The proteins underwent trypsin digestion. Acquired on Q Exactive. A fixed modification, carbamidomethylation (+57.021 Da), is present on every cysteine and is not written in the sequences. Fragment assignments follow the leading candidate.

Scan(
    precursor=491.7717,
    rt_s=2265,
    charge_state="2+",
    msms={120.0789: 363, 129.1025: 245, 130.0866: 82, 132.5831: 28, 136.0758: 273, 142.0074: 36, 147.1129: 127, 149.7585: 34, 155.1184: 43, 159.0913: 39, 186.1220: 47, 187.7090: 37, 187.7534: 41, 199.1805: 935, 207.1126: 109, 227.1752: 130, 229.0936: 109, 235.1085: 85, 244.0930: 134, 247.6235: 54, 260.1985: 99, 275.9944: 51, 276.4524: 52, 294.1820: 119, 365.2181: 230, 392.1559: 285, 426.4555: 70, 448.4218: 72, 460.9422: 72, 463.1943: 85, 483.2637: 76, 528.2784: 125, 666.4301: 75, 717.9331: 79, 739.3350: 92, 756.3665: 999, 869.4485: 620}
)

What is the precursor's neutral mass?
A neutral mass of 981.529 Da follows from (m/z − 1.00728) × 2.

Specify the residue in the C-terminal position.
Lysine (K)

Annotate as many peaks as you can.
147.1129 is y1+, 294.1820 is y2+, 365.2181 is y3+, 528.2784 is y4+, 756.3665 is y6+, 869.4485 is y7+, 227.1752 is b2+, 129.1025 is y1-H2O+, 130.0866 is y1-NH3+, 739.3350 is y6-NH3+, 199.1805 is a2+, 483.2637 is precursor-NH3++, 207.1126 is internal YA-CO, 229.0936 is internal NN, 235.1085 is internal YA, 392.1559 is internal NNY, 463.1943 is internal NNYA, 120.0789 is imm. F, 136.0758 is imm. Y

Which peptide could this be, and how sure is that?
IINNYAFK (99%)

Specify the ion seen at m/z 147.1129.
The ion at m/z 147.1129 is y1+, corresponding to the last residue (K), charge 1+.

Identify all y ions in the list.
y1, y2, y3, y4, y6 and y7.